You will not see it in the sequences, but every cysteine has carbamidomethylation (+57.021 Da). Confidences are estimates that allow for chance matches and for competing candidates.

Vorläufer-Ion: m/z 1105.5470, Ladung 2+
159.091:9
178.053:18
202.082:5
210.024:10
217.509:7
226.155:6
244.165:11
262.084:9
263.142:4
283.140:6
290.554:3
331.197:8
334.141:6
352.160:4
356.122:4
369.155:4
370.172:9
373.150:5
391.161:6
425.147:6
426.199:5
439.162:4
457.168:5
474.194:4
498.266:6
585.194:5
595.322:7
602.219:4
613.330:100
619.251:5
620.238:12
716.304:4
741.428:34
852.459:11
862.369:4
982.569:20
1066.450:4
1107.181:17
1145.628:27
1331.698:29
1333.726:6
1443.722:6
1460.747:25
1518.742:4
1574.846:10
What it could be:
#1 SNGNTYLEWYLQKPGQSPK (confident, 99%)
Formula: C100H148N26O31
Precursor error: -0.4 ppm
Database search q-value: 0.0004
Precursor neutral mass: 2209.079 Da
Specificity: one end was not made by the enzyme
Fragment annotation: 159.091 imm W | 202.082 b2 | 226.155 y2-18 | 244.165 y2 | 283.140 PGQ internal | 331.197 y3 | 356.122 b4-17 | 370.172 PGQS internal | 373.150 b4 | 457.168 b5-17 | 474.194 b5 | 498.266 y5-18 | 595.322 y6-18 | 613.330 y6 | 619.251 b6-18 | 620.238 b6-17 | 741.428 y7 | 852.459 y8-17 | 982.569 y9 | 1145.628 y10 | 1331.698 y11 | 1443.722 y12-17 | 1460.747 y12

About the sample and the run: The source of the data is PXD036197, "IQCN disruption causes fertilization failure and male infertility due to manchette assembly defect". The material is from Mus musculus. Recorded for this sample: strain: C57BL/6J; material: testis; time: 8 weeks of age; extract: calmodulin immunoprecipitation eluate. Enzyme: trypsin. Run on Q Exactive HF. Charge deconvolution was applied to those fragments whose charge was readable.